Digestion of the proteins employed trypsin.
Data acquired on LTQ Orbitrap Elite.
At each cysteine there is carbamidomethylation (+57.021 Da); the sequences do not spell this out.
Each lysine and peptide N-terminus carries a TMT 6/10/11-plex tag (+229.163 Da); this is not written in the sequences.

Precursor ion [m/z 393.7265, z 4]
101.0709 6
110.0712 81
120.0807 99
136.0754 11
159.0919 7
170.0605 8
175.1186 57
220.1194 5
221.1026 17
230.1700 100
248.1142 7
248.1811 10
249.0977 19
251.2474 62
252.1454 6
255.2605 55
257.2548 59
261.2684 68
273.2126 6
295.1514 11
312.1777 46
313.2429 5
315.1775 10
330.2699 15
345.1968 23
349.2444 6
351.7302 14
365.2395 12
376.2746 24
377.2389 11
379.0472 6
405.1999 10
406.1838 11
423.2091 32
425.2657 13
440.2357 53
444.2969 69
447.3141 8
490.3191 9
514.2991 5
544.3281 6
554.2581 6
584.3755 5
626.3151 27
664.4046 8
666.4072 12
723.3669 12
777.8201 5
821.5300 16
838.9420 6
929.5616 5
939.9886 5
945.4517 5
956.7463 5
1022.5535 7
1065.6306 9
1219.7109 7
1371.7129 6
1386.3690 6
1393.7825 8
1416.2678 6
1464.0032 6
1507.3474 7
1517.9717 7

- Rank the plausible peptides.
  DKFPWQHR (99%)

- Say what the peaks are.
  230.17 is cleaved tag | 120.08 is imm F | 110.07 is imm H | 175.12 is y1+ | 440.24 is y3+ | 312.18 is y2+ | 423.21 is y3-NH3+ | 626.32 is y4+ | 345.20 is b1+ | 821.53 is a3+ | 351.73 is b2++ | 425.27 is b3++ | 723.37 is y5+ | 295.15 is y2-NH3+ | 159.09 is imm W | 101.07 is imm Q

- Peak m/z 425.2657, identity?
  The peak at m/z 425.2657 belongs to b3++, i.e. the first 3 residues (DKF), charge 2+.

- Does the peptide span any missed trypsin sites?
  The sequence shows 1: after K2.

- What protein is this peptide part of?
  DUF4550 domain-containing protein (MGAL_10B016198, A0A8B6CTG5), residues 1153 to 1160.